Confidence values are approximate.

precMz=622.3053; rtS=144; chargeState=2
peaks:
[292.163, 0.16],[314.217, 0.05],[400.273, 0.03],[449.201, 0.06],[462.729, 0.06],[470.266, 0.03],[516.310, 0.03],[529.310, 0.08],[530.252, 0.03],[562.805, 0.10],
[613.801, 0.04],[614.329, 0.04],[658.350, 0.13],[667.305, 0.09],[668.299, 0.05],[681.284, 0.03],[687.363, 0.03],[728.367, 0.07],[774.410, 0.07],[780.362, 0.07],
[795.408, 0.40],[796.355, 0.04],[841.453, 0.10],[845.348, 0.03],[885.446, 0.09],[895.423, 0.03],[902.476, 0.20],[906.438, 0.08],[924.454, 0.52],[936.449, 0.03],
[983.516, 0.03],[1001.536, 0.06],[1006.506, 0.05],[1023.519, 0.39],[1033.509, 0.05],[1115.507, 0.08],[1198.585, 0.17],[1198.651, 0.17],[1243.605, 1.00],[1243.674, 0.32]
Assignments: {"529.310": "y(4)", "658.350": "y(5) +E", "795.408": "y(6) +H", "924.454": "y(7) +E", "462.729": "y(7)(2+)", "1023.519": "y(8) +V", "449.201": "b(3) +[+57.0215]-YVE", "906.438": "y(7)-H2O", "292.163": "a(2)", "1243.605": "precursor"}
Putative IDs:
1. [+57.0215]-YVEHEERPK: more likely than not, 75%
Observed mass: 1242.596 Da

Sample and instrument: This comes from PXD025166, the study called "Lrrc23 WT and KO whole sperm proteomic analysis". The sample derives from Mus musculus. Sperm lysed in 6 M urea, methanol-chloroform precipitation, Rapigest, DTT reduction, iodoacetamide alkylation, in-solution trypsin digestion, C18 tip cleanup; nanoLC C18 18-min gradient on timsTOF Pro, positive mode. Conditions of this sample: material: sperm; genotype: wild type; extract: urea lysate, trypsin digest. Cleavage enzyme: trypsin. MS instrument: timsTOF Pro.